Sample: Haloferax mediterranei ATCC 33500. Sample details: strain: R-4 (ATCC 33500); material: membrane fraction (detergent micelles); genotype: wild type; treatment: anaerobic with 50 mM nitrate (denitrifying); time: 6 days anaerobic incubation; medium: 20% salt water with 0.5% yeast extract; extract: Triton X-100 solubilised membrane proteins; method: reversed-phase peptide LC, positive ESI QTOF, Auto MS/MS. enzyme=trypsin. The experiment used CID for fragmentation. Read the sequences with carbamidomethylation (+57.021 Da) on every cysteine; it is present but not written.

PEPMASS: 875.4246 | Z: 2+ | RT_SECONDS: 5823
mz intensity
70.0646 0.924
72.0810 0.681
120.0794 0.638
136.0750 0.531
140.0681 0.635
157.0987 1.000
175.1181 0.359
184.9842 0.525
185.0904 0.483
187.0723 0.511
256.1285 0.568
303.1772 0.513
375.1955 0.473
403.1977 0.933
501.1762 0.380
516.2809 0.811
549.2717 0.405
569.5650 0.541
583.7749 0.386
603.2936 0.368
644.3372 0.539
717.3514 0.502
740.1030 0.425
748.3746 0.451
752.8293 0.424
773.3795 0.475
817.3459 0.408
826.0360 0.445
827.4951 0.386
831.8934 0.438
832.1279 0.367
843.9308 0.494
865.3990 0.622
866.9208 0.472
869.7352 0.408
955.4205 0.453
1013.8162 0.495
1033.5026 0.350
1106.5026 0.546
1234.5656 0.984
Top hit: SPAFLQELM(ox)DLGEQR [99%]
Calculated mass: 1748.8403 Da; Precursor error: -3.2 ppm; Share of listed intensity explained: 50%; Cleavages seen: 9 of 14; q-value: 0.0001; Protein's organism: Haloferax mediterranei; Precursor neutral mass: 1748.835 Da; Order not fixed by the main ion series: S1-P2, L8-M9, D10-E13
Marked peaks: 157.10 a2, 1234.57 y10, 403.20 b4, 70.06 imm P, 516.28 b5, 120.08 imm F, 256.13 b3, 1106.50 y9, 644.34 b6, 303.18 y2, 187.07 int GE, 717.35 y6, 185.09 b2, 773.38 b7, 866.92 precursor-NH3++, 175.12 y1, 1033.50 b9